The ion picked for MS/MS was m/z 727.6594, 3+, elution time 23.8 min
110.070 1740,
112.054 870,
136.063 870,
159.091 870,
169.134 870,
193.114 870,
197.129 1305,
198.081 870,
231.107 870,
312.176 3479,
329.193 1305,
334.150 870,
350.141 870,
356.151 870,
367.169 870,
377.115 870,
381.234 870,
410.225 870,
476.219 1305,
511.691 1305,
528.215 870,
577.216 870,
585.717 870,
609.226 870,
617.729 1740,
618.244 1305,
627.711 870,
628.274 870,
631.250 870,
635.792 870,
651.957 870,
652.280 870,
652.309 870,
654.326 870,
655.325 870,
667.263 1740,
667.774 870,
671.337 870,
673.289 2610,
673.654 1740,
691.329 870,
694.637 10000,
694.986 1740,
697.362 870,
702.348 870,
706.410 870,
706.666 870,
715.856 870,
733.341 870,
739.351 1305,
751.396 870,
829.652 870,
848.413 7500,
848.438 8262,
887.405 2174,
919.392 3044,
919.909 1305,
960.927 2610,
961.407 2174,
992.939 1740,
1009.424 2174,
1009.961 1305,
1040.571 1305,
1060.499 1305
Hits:
- VPM(ox)DNMNM(ox)RPDPTTGYPGR 70%
- VPMDNM(ox)NM(ox)RPDPTTGYPGR 10%
- VPM(ox)DNM(ox)NMRPDPTTGYPGR 5%
Annotation (top candidate): 169.13 a(2)+, 197.13 b(2)+, 329.19 y(3)+, 377.12 internal-M(ox)DN, 667.26 b(11)++, 694.64 y(18)+++, 739.35 y(13)++, 848.44 y(8)+, 887.41 y(16)-CH4SO++, 919.39 y(16)++, 960.93 y(17)-CH4SO++, 992.94 y(17)++, 1060.50 y(10)+

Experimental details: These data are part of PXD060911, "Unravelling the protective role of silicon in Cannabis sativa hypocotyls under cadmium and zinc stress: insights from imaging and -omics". This one is from Cannabis sativa. The sample: material: hypocotyl; treatment: cadmium + silicon. Protein digestion was performed with trypsin. Measured on TripleTOF 6600 (CID).